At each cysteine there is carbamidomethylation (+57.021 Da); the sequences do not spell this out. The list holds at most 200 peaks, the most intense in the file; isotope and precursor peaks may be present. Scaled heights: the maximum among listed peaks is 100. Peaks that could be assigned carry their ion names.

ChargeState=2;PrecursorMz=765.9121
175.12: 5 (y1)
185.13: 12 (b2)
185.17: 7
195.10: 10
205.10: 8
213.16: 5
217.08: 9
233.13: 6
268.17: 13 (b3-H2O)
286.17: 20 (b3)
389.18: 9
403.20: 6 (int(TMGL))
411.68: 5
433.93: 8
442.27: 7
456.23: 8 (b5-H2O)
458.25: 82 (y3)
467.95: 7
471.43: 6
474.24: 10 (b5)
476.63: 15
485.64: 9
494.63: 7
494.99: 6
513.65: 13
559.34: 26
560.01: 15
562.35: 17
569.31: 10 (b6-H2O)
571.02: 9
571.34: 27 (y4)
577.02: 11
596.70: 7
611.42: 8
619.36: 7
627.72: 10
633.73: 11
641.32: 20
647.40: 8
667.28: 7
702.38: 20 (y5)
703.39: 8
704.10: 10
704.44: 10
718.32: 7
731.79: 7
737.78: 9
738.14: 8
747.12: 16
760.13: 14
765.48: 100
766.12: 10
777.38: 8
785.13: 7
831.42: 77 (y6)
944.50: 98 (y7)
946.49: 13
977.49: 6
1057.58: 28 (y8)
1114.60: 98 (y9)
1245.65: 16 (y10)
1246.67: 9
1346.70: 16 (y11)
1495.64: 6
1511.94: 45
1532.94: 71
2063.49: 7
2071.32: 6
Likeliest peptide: LATMGLIEMIPWR - very strong, 99%
Molecular formula: C70H115N17O17S2; Theoretical neutral mass: 1529.8098 Da; Error: -0.1 ppm; Neutral mass: 1529.810 Da; Stretches of unproven order: L1-A2, P11-W12

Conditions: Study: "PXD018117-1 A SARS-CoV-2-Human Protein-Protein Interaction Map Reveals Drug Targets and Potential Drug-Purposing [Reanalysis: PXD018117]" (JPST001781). The digestion used trypsin. Instrument for these spectra: Q Exactive Plus.